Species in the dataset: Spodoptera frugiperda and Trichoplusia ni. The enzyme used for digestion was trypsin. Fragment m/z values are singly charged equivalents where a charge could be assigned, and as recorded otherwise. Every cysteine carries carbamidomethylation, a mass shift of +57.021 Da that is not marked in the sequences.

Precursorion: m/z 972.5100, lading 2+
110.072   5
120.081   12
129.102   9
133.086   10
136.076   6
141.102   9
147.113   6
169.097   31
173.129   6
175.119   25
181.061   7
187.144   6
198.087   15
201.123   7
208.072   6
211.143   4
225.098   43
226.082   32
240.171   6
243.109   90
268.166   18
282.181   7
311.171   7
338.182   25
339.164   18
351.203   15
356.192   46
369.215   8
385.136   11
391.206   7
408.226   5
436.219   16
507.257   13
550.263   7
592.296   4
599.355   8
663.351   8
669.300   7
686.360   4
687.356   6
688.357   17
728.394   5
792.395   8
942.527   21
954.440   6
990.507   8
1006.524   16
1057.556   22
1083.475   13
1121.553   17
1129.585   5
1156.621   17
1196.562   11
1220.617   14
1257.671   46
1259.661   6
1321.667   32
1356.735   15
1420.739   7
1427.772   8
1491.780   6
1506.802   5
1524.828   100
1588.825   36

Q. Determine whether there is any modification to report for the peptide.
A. Yes. Mods: oxidation on M15.

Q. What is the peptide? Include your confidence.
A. QNLPAVTVDTLELLM[Oxidation]DR, 0.99

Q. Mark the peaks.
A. {"141.102": "int PA-CO", "169.097": "int PA", "173.129": "int VT-CO", "175.119": "y1", "201.123": "int VT", "211.143": "int LP", "225.098": "b2-H2O", "226.082": "b2-NH3", "243.109": "b2", "268.166": "int PAV", "282.181": "int LPA", "338.182": "b3-H2O", "339.164": "b3-NH3", "356.192": "b3", "369.215": "int PAVT", "436.219": "b4-NH3", "507.257": "b5-NH3", "550.263": "y4", "599.355": "y5-CH4SO", "663.351": "y5", "728.394": "y6-CH4SO", "792.395": "y6", "942.527": "y8-CH4SO", "1006.524": "y8", "1057.556": "y9-CH4SO", "1121.553": "y9", "1156.621": "y10-CH4SO", "1220.617": "y10", "1257.671": "y11-CH4SO", "1321.667": "y11", "1356.735": "y12-CH4SO", "1420.739": "y12", "1427.772": "y13-CH4SO", "1491.780": "y13", "1524.828": "y14-CH4SO", "1588.825": "y14"}

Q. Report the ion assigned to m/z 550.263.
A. m/z 550.263 is y4: the last 4 residues (LMDR), charge 1+.

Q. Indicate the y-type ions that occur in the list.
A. y1, y4, y5, y6, y8, y9, y10, y11, y12, y13 and y14.